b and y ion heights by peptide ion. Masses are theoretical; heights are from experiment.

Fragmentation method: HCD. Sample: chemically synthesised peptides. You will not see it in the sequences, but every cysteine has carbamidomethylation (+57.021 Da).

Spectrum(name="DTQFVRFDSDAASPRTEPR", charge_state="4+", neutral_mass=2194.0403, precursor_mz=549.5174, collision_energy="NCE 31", mz=[175.119, 217.082, 272.172, 345.140, 374.193, 378.212, 396.199, 401.214, 421.728, 457.246, 492.209, 492.765, 502.262, 535.597, 568.620, 593.794, 617.643, 651.308, 660.329, 694.012, 724.842], y=[8, 14, 63, 5, 1, 2, 2, 1, 3, 7, 3, 33, 1, 20, 35, 17, 100, 9, 75, 2, 4], annotation=["y1", "b2", "y2", "b3", "b6 2+", "y6 2+", "y11 3+", "y3", "y7 2+", "y8 2+", "b4", "y9 2+", "y4", "y14 3+", "y15 3+", "y11 2+", "y16 3+", "y12 2+", "y17 3+", "y18 3+", "y13 2+"])

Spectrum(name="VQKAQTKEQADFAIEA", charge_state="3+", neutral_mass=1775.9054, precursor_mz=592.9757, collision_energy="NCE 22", mz=[219.098, 228.134, 332.182, 356.229, 392.737, 403.219, 427.266, 457.259, 521.288, 550.287, 555.325, 556.807, 614.320, 656.373, 687.854, 723.373, 775.396, 779.915, 784.468, 844.436, 913.510, 1041.569, 1112.606, 1227.633, 1445.738], y=[26, 9, 5, 2, 1, 1, 1, 1, 1, 1, 4, 1, 3, 2, 10, 100, 1, 86, 1, 19, 1, 1, 1, 1, 1], annotation=["y2", "b2", "y3", "b3", "b7 2+", "y4", "b4", "b8 2+", "b9 2+", "y5", "b5", "b10 2+", "b11 2+", "b6", "b12 2+", "b13 2+", "y14 2+", "b14 2+", "b7", "b15 2+", "b8", "b9", "b10", "b11", "b13"])

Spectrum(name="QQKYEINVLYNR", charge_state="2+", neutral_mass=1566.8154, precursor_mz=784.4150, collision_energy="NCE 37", mz=[175.119, 257.124, 289.162, 452.225, 548.283, 565.309, 664.378, 778.421, 891.505, 1003.521, 1020.547, 1183.611, 1311.706], y=[38, 12, 11, 24, 6, 36, 23, 58, 64, 10, 83, 100, 47], annotation=["y1", "b2", "y2", "y3", "b4", "y4", "y5", "y6", "y7", "b8", "y8", "y9", "y10"])

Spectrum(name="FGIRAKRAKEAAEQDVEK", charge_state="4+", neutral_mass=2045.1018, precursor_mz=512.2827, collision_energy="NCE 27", mz=[147.113, 205.097, 276.155, 309.658, 374.180, 375.224, 386.568, 409.698, 410.247, 415.261, 433.926, 476.941, 490.251, 514.827, 519.627, 557.969, 579.349, 590.992, 614.678, 614.867, 618.309, 633.685, 634.006, 650.386, 714.907, 747.352, 778.936, 818.389, 836.450, 885.984, 889.426], y=[36, 2, 21, 6, 4, 34, 4, 4, 27, 3, 87, 89, 50, 10, 41, 100, 12, 25, 2, 25, 49, 13, 37, 33, 27, 27, 4, 8, 21, 5, 2], annotation=["y1", "b2", "y2", "y5 2+", "y6 2+", "y3", "b10 3+", "y7 2+", "b11 3+", "b7 2+", "b12 3+", "b13 3+", "y4", "b9 2+", "b14 3+", "b15 3+", "b10 2+", "b16 3+", "y16 3+", "b11 2+", "y5", "y17 3+", "b17 3+", "b12 2+", "b13 2+", "y6", "b14 2+", "y7", "b15 2+", "b16 2+", "y8"])

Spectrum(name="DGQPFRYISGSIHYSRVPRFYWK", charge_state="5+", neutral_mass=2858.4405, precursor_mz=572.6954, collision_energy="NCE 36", mz=[147.113, 173.056, 301.114, 333.192, 351.172, 432.704, 448.742, 496.255, 498.277, 513.605, 551.300, 576.327, 580.311, 599.318, 619.843, 628.329, 643.324, 666.023, 701.375, 769.904, 772.411, 799.425, 821.434, 826.446, 853.785, 864.400, 869.962, 898.473, 941.989, 998.531], y=[89, 100, 51, 9, 4, 2, 3, 2, 3, 64, 17, 6, 29, 37, 15, 96, 5, 5, 62, 74, 8, 6, 33, 14, 8, 9, 12, 23, 36, 4], annotation=["y1", "b2", "b3", "y2", "b6 2+", "b7 2+", "y6 2+", "y3", "y7 2+", "y11 3+", "y12 3+", "y8 2+", "y13 3+", "y14 3+", "y9 2+", "y15 3+", "y4", "y16 3+", "y10 2+", "y11 2+", "y18 3+", "y5", "y19 3+", "y12 2+", "y20 3+", "b7", "y13 2+", "y14 2+", "y15 2+", "y16 2+"])

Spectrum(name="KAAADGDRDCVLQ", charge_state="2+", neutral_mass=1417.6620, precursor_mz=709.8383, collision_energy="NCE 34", mz=[147.076, 200.139, 260.160, 530.727, 580.262, 636.804, 790.388, 962.436, 1077.463, 1159.516, 1219.537, 1272.600, 1290.574], y=[100, 11, 17, 13, 25, 29, 10, 25, 15, 9, 25, 9, 15], annotation=["y1", "b2", "y2", "b10 2+", "b11 2+", "b12 2+", "y6", "y8", "y9", "b11", "y11", "b12", "y12"])

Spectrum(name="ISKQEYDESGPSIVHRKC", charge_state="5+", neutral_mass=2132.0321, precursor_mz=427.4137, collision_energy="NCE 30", mz=[179.048, 201.123, 300.655, 307.143, 332.852, 350.190, 351.859, 375.195, 406.732, 432.709, 450.248, 457.277, 463.245, 497.230, 498.774, 527.285, 570.801, 586.320, 600.303, 635.322, 692.836, 699.372, 749.383, 812.456, 864.410, 899.488], y=[18, 23, 18, 6, 64, 40, 3, 5, 23, 35, 91, 3, 20, 9, 100, 46, 22, 6, 59, 4, 4, 52, 5, 14, 7, 16], annotation=["y1", "b2", "y4 2+", "y2", "y8 3+", "y5 2+", "y9 3+", "b6 2+", "y6 2+", "b7 2+", "y7 2+", "b4", "y3", "b8 2+", "y8 2+", "y9 2+", "y10 2+", "b5", "y4", "y11 2+", "y12 2+", "y5", "b6", "y6", "b7", "y7"])

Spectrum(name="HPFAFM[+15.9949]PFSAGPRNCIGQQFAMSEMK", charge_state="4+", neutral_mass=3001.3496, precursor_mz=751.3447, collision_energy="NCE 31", mz=[147.113, 235.119, 278.153, 300.650, 374.168, 407.196, 422.694, 453.224, 494.228, 496.228, 539.744, 600.293, 625.268, 642.299, 696.305, 715.317, 730.351, 747.328, 843.374, 844.381, 867.387, 927.426, 952.440, 962.945, 971.432, 1006.461, 1128.522, 1156.513], y=[35, 48, 26, 7, 51, 6, 11, 20, 29, 8, 5, 73, 27, 7, 62, 10, 25, 100, 45, 31, 17, 17, 15, 17, 15, 36, 22, 16], annotation=["y1", "b2", "y2", "b5 2+", "b6 2+", "y3", "b7 2+", "b4", "y4", "b8 2+", "b9 2+", "b5", "y5", "y17 3+", "y6", "y12 2+", "b13 2+", "b6", "y7", "b7", "b15 2+", "y16 2+", "b17 2+", "y17 2+", "y8", "y18 2+", "y20 2+", "y10"])

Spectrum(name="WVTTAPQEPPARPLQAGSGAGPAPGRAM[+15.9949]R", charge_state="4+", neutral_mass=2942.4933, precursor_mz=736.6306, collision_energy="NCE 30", mz=[175.119, 286.155, 387.203, 393.191, 436.232, 464.743, 488.250, 559.287, 600.799, 636.317, 645.343, 677.694, 700.347, 703.367, 716.373, 720.708, 763.394, 774.404, 784.399, 795.745, 805.415, 819.424, 851.110, 853.107, 874.789, 886.789, 919.812, 1008.518, 1016.037, 1193.114], y=[2, 22, 7, 1, 1, 1, 1, 6, 1, 1, 1, 33, 1, 1, 1, 4, 4, 37, 1, 100, 1, 17, 1, 15, 1, 48, 5, 1, 2, 1], annotation=["y1", "b2", "b3", "y3", "y8 2+", "y9 2+", "b4", "b5", "y13 2+", "y14 2+", "y20 3+", "y21 3+", "y15 2+", "y6", "b13 2+", "y22 3+", "y23 3+", "y7", "b7", "y24 3+", "y17 2+", "y25 3+", "b26 3+", "y26 3+", "b27 3+", "y27 3+", "y28 3+", "b20 2+", "y21 2+", "y24 2+"])

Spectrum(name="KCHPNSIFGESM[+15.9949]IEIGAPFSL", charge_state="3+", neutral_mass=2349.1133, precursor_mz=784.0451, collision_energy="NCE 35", mz=[110.071, 132.102, 219.134, 289.133, 362.663, 366.202, 426.192, 463.255, 492.740, 585.772, 629.288, 702.805, 759.347, 823.869, 837.404, 880.411, 908.921, 944.440, 984.472, 1041.493, 1170.536], y=[22, 58, 100, 8, 4, 8, 25, 47, 5, 7, 19, 42, 29, 44, 16, 12, 16, 21, 16, 6, 12], annotation=["Imm-H", "y1", "y2", "b2", "b6 2+", "y3", "b3", "y4", "b8 2+", "b10 2+", "b11 2+", "b12 2+", "b13 2+", "b14 2+", "b7", "b15 2+", "b16 2+", "b17 2+", "b8", "b9", "b10"])

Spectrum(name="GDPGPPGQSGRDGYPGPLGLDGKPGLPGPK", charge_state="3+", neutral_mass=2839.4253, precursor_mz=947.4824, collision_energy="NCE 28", mz=[147.113, 173.056, 244.166, 270.108, 301.187, 327.130, 333.203, 398.240, 424.183, 425.761, 483.274, 511.324, 521.235, 539.816, 568.327, 578.257, 665.398, 671.295, 673.396, 701.906, 706.315, 719.821, 748.332, 750.433, 793.348, 793.493, 831.964, 850.515, 853.400, 860.475, 881.911, 938.453, 965.541, 1006.470, 1024.550, 1068.066, 1078.625, 1132.095, 1135.647, 1137.051, 1160.606, 1165.562, 1178.518, 1209.132, 1248.731, 1257.659, 1286.169, 1334.696, 1341.582, 1345.784, 1402.805, 1495.656, 1499.858, 1719.943], y=[1, 3, 13, 11, 7, 26, 2, 100, 15, 3, 4, 3, 2, 4, 15, 1, 90, 5, 26, 5, 4, 6, 3, 82, 2, 5, 1, 51, 5, 5, 3, 5, 29, 3, 7, 14, 12, 3, 34, 9, 15, 1, 1, 50, 5, 16, 18, 3, 17, 5, 7, 3, 9, 4], annotation=["y1", "b2", "y2", "b3", "y3", "b4", "y7 2+", "y4", "b5", "y9 2+", "y10 2+", "y5", "b6", "y11 2+", "y12 2+", "b7", "y7", "b14 2+", "y14 2+", "y15 2+", "b8", "b15 2+", "b16 2+", "y16 2+", "b9", "y8", "y17 2+", "y9", "b18 2+", "y18 2+", "b19 2+", "b20 2+", "y10", "b11", "y21 2+", "y22 2+", "y11", "y23 2+", "y12", "b24 2+", "y24 2+", "b25 2+", "b13", "y25 2+", "y13", "y26 2+", "y27 2+", "y28 2+", "b14", "y14", "y15", "b16", "y16", "y18"])

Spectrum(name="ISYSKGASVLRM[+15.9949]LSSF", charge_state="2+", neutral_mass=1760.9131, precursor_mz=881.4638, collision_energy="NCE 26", mz=[166.086, 201.123, 253.118, 340.150, 364.187, 451.219, 579.314, 600.270, 636.335, 655.350, 656.358, 699.874, 707.372, 711.892, 755.408, 756.371, 781.406, 794.404, 798.924, 824.922, 869.455, 893.473, 968.523, 1006.557, 1055.555, 1126.593, 1162.658, 1183.614, 1311.709, 1398.741, 1422.777], y=[11, 11, 8, 5, 11, 33, 31, 5, 17, 23, 27, 38, 29, 63, 84, 26, 59, 13, 74, 48, 27, 17, 12, 10, 35, 21, 8, 100, 12, 7, 4], annotation=["y1", "b2", "y2", "y3", "b3", "b4", "b5", "y5", "b6", "b12 2+", "y12 2+", "y13 2+", "b7", "b13 2+", "b14 2+", "y6", "y14 2+", "b8", "b15 2+", "y15 2+", "y7", "b9", "y8", "b10", "y9", "y10", "b11", "y11", "y12", "y13", "b13"])

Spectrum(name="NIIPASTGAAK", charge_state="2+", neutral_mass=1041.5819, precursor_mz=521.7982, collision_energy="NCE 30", mz=[147.113, 218.150, 228.134, 289.187, 341.218, 346.208, 351.693, 408.235, 447.256, 534.288, 605.325, 702.378, 815.462], y=[4, 1, 61, 1, 16, 2, 18, 5, 2, 3, 4, 100, 29], annotation=["y1", "y2", "b2", "y3", "b3", "y4", "y8 2+", "y9 2+", "y5", "y6", "y7", "y8", "y9"])